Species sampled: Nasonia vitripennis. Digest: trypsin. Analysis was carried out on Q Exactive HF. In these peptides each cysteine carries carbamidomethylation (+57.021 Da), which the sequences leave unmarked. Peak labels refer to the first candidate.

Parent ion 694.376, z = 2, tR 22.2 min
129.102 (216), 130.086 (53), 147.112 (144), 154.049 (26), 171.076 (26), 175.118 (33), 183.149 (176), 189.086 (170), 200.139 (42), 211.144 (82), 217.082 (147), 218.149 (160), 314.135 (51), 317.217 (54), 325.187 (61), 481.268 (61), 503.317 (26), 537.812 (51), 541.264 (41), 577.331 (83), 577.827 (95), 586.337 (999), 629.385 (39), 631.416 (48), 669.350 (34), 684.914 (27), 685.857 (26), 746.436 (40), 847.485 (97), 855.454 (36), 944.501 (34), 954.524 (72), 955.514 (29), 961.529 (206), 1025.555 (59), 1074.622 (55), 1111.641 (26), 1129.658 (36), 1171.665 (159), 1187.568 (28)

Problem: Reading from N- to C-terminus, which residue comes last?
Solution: K, lysine.

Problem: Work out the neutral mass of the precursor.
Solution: From (m/z − 1.00728) × 2 we get 1386.737 Da.

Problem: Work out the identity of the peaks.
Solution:
y1	147.112
y2	218.149
y3	317.217
y5	503.317
y6	631.416
y7	746.436
y8	847.485
y9	961.529
y9 2+	481.268
y10	1074.622
y10 2+	537.812
y11	1171.665
y11 2+	586.337
b2	217.082
b3	314.135
b5	541.264
y1-H2O	129.102
y1-NH3	130.086
y2-H2O	200.139
y9-NH3	944.501
y11-H2O 2+	577.331
y11-NH3 2+	577.827
a2	189.086
precursor-NH3 2+	685.857
int(PL-CO)	183.149
int(PL)	211.144
int(PLN)	325.187
int(PLNTDK)	669.350

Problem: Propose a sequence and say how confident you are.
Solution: {"SEPLNTDKSVVAK": 0.99}